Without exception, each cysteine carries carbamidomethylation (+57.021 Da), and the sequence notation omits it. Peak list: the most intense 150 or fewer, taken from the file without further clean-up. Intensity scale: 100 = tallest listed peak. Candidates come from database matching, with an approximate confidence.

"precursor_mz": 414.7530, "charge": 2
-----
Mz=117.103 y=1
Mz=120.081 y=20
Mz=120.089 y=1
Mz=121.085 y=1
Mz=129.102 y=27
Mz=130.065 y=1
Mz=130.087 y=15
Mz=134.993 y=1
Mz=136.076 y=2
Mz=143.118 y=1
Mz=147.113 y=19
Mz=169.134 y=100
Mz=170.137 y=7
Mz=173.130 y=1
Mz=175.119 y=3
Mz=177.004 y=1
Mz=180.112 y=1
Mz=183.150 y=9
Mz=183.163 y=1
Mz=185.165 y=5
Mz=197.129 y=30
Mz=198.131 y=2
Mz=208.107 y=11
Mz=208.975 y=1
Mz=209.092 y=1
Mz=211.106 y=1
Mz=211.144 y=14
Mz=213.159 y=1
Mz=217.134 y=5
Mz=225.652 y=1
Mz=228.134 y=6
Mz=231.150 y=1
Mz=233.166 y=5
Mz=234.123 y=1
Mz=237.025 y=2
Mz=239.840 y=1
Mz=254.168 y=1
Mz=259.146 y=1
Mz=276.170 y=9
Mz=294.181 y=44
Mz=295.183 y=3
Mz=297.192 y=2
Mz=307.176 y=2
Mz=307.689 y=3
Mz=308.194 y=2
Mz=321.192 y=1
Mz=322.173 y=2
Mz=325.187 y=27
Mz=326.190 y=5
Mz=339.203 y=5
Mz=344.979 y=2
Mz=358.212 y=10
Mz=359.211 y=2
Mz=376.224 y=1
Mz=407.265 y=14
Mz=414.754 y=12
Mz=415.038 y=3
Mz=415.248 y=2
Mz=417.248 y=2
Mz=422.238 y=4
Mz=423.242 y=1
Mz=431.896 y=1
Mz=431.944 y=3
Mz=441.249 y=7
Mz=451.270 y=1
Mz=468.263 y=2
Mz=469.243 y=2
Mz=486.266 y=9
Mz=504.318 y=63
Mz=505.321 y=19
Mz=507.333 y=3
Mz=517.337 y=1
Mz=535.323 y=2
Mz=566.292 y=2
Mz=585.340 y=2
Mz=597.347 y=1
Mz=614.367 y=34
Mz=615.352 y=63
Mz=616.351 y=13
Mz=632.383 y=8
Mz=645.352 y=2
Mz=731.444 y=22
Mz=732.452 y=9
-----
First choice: PVQPLFK 0.99
Mods: none
Formula: C41H65N9O9
Calculated mass: 827.4905 Da
Explained intensity: 80%
Backbone bonds with an ion: 6 of 6
Organism: Homo sapiens
Measured neutral mass: 827.491 Da
Fragment ions: a2 at 169.134, y5-NH3 at 615.352, y4 at 504.318, y2 at 294.181, b2 at 197.129, b3 at 325.187, y1-H2O at 129.102, y6 at 731.444, immonium F at 120.081, y4 isotope at 505.321, y1 at 147.113, y1-NH3 at 130.087, y3 at 407.265, internal PL at 211.144, y5-NH3 isotope at 616.351, p++ at 414.754, internal PLF at 358.212, y6 isotope at 732.452, y2-H2O at 276.170, internal PL-CO at 183.150, a2 isotope at 170.137, internal VQ at 228.134, b3 isotope at 326.190, internal QPL at 339.203, b4 at 422.238, a5 at 507.333, y2 isotope at 295.183, b2 isotope at 198.131, b5 at 535.323, a3 at 297.192, b3-H2O at 307.176, b4 isotope at 423.242, immonium F isotope at 121.085

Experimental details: Derived from Homo sapiens. Peptides were fragmented with HCD.